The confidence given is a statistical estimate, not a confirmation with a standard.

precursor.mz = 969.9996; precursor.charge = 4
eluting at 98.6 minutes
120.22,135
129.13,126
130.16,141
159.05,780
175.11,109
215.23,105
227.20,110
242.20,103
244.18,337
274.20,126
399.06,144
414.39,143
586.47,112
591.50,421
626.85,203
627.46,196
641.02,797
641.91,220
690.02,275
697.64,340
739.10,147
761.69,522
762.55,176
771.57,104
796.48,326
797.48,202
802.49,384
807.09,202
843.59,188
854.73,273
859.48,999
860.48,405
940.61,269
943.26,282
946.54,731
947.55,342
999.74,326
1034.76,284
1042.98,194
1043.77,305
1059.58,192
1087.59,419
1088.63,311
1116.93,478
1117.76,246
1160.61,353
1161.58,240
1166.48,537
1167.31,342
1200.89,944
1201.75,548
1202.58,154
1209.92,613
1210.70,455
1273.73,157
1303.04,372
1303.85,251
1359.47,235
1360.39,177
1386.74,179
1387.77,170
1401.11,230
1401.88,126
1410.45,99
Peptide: ISLQREETPSNRGESTVLSFVSWLTLSGPEQSSVR, 90%
Modifications: none | Error: +1.0 ppm | Matched intensity: 48% | Bond coverage: 14 of 34 | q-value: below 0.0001 | From protein: Golgi-specific brefeldin A-resistance guanine nucleotide exchange factor 1 (GBF1, Q92538) | Taxon: Homo sapiens | Residues the ladder does not order: I1-V17, P29-S33
Peak assignments:
mz,ion
120.22,immonium F
159.05,immonium W
175.11,y1
274.20,y2
414.39,a4
802.49,y7
807.09,b22+++
859.48,y8
860.48,y8 13C
943.26,b17++
946.54,y9
947.55,y9 13C
999.74,b18++
1042.98,b19++
1059.58,y10
1116.93,b20++
1160.61,y11
1161.58,y11 13C
1166.48,b21++
1200.89,b22-H2O++
1209.92,b22++
1273.73,y12
1303.04,b23++
1359.47,b24++

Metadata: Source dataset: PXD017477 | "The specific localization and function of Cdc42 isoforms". The sample is from Homo sapiens. Sample conditions: strain: HEK; material: cell lysate; extract: GFP-Trap immunoprecipitation, on-bead trypsin/LysC digest; time: 2 days after transfection. Protein digestion was performed with trypsin. Setup: Orbitrap Fusion, HCD. Expect fragment mass errors of up to 0.5 m/z.